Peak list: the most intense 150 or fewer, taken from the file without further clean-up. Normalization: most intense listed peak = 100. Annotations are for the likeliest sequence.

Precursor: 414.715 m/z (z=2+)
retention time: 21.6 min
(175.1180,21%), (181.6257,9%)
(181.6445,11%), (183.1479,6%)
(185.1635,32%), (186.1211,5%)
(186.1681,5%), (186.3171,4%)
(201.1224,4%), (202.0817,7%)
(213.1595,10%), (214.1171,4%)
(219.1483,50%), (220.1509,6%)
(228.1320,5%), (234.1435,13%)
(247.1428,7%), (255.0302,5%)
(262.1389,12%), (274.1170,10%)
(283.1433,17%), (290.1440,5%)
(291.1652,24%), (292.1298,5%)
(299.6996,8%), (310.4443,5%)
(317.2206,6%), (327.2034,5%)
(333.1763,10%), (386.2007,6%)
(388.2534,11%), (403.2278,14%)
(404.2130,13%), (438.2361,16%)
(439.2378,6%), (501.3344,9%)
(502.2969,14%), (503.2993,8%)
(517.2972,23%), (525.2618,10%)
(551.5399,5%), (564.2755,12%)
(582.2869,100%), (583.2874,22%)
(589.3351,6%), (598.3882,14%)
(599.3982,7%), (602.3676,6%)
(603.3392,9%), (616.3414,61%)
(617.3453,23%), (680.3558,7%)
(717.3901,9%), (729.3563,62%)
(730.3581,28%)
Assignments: 234.1435 y2 | 291.1652 y3 | 438.2361 y4 | 525.2618 y5 | 582.2869 y6 | 729.3563 y7 | 247.1428 b2 | 564.2755 y6-H2O | 219.1483 a2 | 274.1170 int(FGS-H2O) | 292.1298 int(FGS) | 220.1509 a2 iso1 | 439.2378 y4 iso1 | 583.2874 y6 iso1 | 730.3581 y7 iso1
Ranked matches:
1. VFGSFGSK, probability 99%
Mods: none
Explained intensity: 46%
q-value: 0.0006
Protein: Inclusion body clearance protein IML2 (IML2, P47031)
Location: 4-11
Taxon: Saccharomyces cerevisiae
Likely also present: FYIAADK/2 at m/z 414.22, with 262.1389 y2 | 333.1763 y3 | 404.2130 y4 | 517.2972 y5 | 680.3558 y6

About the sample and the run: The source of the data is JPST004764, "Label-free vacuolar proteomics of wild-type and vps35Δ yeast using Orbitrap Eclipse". Sampled organism(s): Saccharomyces cerevisiae. Sample conditions: strain: BY4741; material: isolated vacuoles; genotype: vps35 deletion; time: stationary phase. Proteolytic enzyme: trypsin. Peptides were fragmented with HCD and the spectra were recorded on Orbitrap Eclipse.